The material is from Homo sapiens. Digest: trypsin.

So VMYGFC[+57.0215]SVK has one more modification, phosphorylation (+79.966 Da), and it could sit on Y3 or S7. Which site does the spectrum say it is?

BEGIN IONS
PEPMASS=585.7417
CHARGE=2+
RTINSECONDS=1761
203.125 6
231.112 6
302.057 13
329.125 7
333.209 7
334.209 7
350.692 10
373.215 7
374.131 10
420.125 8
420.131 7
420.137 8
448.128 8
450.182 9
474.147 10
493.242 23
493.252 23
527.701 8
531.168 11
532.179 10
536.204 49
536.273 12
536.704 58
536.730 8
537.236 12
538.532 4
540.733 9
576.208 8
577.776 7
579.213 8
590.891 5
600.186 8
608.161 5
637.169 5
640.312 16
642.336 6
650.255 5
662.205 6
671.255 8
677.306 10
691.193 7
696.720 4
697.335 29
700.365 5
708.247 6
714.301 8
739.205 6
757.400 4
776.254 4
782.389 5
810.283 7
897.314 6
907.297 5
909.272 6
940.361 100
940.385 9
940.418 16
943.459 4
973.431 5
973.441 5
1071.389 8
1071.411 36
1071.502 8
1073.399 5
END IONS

Site = Y3; peptide = VMY[+79.9663]GFC[+57.0215]SVK. When tested against y4 at 493.242, y5 at 640.312 and y6 at 697.335, the placement at Y3 holds and the placement at S7 does not.

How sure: near certain, 99%
Ions assigned:
333.209	y3
493.242	y4
640.312	y5
697.335	y6
940.361	y7
1071.411	y8
536.204	y8(2+)
231.112	b2
474.147	b3
531.168	b4
527.701	y8-17(2+)
907.297	b7-18
203.125	a2
448.128	int Y[+79.9663]GF
608.161	int Y[+79.9663]GFC[+57.0215]
536.704	y8(2+) isotope